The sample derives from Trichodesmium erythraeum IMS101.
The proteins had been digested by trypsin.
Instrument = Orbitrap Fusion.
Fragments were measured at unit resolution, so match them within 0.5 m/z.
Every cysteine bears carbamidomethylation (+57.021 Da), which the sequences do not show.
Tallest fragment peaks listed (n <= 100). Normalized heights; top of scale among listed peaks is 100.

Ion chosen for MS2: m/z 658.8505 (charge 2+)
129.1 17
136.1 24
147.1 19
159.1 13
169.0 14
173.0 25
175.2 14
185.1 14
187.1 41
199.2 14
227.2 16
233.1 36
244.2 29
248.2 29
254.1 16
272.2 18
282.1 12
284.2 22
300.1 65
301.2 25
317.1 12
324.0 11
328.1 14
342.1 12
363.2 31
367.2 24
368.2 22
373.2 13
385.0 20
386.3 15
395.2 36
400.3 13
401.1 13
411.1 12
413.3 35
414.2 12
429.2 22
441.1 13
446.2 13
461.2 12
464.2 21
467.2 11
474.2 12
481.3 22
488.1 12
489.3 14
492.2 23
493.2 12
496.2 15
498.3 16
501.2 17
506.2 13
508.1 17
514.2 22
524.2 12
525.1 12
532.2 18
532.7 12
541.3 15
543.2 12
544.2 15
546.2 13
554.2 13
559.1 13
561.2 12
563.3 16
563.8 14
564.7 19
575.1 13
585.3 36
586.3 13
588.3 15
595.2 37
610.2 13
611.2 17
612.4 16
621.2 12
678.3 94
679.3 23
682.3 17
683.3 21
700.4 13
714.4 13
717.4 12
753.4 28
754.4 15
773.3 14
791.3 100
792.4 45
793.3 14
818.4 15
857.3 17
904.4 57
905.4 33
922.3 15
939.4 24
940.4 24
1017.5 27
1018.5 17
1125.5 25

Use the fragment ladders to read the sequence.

Neutral mass 1315.686 Da (precursor m/z 658.8505, 2+).

From the C-terminus, the y series, with water plus one proton (19.018) as its origin:
y1 147.1: +128.1 = K/Q
y2 248.2: +101.1 = T
y3 363.2: +115.0 = D
y4 492.2: +129.0 = E
y5 621.2: +129.0 = E
y6 678.3: +57.1 = G
y7 791.3: +113.0 = L/I
y8 904.4: +113.1 = L/I
y9 1017.5: +113.1 = L/I
Step from the final y ion to the whole peptide (MH+): 299.2 = maybe L/I + W; order not shown

b series | from N-terminus | start H+ (1.007):
b 187.1: +186.1 = maybe W, or A + D, or E + G, or S + V; order not shown
b 300.1: +113.0 = L/I
b 413.3: +113.2 = L/I

What the steps support is <186.1>LLLLGEEDT(K/Q); they leave the rest open. L stands for leucine or isoleucine, which have the same mass.

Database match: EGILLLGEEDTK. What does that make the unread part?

186.1 = EG (calculated 186.064)
Its calculated mass is 1315.687 Da, and the precursor gives 1315.686.

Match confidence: high
Ions assigned:
mz,ion
791.3,y7+
678.3,y6+
300.1,b3+
904.4,y8+
792.4,y7+ M+1
187.1,b2+
395.2,b4-H2O+
413.3,b4+
905.4,y8+ M+1
363.2,y3+
248.2,y2+
1017.5,y9+
492.2,y4+
679.3,y6+ M+1
147.1,y1+
272.2,a3+
129.1,y1-H2O+
1018.5,y9+ M+1
169.0,b2-H2O+
773.3,y7-H2O+
159.1,a2+
414.2,b4+ M+1
282.1,b3-H2O+
474.2,y4-H2O+
621.2,y5+